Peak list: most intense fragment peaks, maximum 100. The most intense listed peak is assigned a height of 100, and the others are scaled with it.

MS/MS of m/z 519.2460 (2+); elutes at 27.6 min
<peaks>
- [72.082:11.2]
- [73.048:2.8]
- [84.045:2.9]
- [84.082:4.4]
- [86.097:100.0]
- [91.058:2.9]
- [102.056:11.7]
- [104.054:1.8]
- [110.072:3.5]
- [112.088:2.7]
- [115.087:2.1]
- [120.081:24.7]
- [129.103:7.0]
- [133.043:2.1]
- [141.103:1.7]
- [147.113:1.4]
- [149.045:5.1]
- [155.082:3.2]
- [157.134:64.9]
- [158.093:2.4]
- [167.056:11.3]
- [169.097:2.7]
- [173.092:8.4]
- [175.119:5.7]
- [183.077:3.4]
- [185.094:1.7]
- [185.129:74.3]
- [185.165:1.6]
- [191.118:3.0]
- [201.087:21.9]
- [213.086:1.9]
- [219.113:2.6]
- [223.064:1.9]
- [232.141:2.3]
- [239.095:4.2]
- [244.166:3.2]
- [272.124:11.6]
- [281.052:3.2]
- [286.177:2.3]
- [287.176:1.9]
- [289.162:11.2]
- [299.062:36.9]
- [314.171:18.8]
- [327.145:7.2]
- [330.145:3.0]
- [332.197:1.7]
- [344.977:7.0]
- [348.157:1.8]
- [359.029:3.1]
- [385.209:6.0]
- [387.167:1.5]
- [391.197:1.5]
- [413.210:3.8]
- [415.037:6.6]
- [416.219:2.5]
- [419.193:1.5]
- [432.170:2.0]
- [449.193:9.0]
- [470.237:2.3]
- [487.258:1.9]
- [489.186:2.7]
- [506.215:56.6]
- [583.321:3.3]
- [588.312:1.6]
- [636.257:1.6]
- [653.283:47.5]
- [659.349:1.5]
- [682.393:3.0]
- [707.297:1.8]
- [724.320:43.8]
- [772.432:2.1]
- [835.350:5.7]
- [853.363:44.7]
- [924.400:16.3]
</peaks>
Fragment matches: 86.097 (imm. L/I), 185.129 (b2), 157.134 (a2), 506.215 (y5), 653.283 (y6), 853.363 (y8), 724.320 (y7), 120.081 (imm. F), 201.087 (internal AE), 314.171 (b3), 924.400 (y9), 102.056 (imm. E), 272.124 (internal AEA), 289.162 (y3), 449.193 (y4), 173.092 (internal AE-CO), 327.145 (y6++), 385.209 (b4), 175.119 (y1), 835.350 (y8-H2O), 183.077 (internal AE-H2O), 191.118 (internal AF-CO), 330.145 (internal EAF-H2O), 84.045 (imm. E-H2O), 112.088 (imm. R-NH3), 489.186 (y5-NH3), 219.113 (internal AF), 158.093 (y1-NH3), 232.141 (y2), 286.177 (a3), 133.043 (imm. C(cam)), 432.170 (y4-NH3), 348.157 (internal EAF), 707.297 (y7-NH3), 636.257 (y6-NH3), 419.193 (internal AEAF)
Peptide call: LAEAFGC(+57.02)GGR [very high]
Calculated mass: 1036.4760 Da; Cleavages seen: 9 of 9; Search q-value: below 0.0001; Source protein: Acetolactate synthase (Pden_2169, A1B417); Protein positions: 500-509; Organism: Paracoccus denitrificans; Neutral mass: 1036.477 Da
Probable second peptide in the scan: FKDQPC(+57.02)VVIGHEK (3+, m/z 519.60): 147.113 (y1), 391.197 (b3), 470.237 (y4), 583.321 (y5), 682.393 (y6)

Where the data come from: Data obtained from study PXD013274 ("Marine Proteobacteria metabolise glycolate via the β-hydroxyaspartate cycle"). Species sampled: Paracoccus denitrificans PD1222. Experimental condition: strain: PD1222; material: cells; time: mid-exponential phase; extract: SDS lysate, tryptic peptides (SP3). The proteins underwent trypsin digestion. Acquisition was done on Q Exactive.